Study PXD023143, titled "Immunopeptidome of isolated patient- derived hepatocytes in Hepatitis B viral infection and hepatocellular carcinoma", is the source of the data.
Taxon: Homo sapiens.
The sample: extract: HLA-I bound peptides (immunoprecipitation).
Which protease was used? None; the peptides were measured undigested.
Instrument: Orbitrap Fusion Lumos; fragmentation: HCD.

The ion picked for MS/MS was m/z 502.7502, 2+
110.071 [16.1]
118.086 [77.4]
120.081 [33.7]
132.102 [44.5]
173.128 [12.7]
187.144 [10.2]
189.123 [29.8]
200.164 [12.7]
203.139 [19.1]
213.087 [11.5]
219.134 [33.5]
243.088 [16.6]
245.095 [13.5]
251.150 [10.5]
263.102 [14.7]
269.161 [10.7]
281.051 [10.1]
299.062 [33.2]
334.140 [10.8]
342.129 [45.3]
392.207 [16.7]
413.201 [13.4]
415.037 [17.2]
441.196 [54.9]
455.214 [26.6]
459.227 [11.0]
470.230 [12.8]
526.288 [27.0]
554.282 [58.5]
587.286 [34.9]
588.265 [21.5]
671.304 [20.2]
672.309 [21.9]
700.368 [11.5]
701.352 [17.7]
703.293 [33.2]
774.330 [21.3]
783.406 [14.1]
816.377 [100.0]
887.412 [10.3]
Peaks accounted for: y1 +V at 118.086; y2 +A at 189.123; b4 at 455.214; b5 +V at 554.282; b6 +F at 701.352; b7 +D at 816.377; b8 +A at 887.412; a5 at 526.288; int. FDA at 334.140; int. PDE at 342.129; int. PDEV at 441.196; int. PDEVF at 588.265; int. PDEVFD at 703.293; immonium F at 120.081
ID: IPDEVFDAV
Reliability: high
Other contenders: none in contention
Molecular formula: C46H69N9O16 | Theoretical neutral mass: 1003.4862 Da | Precursor mass error: -0.4 ppm | Backbone bonds with an ion: 5 of 8 | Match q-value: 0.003 | Source protein: Leucine-rich repeat-containing protein 40 (LRRC40, Q9H9A6) | Location: 414-422 | Precursor neutral mass: 1003.486 Da | Order taken from the database: I1-E4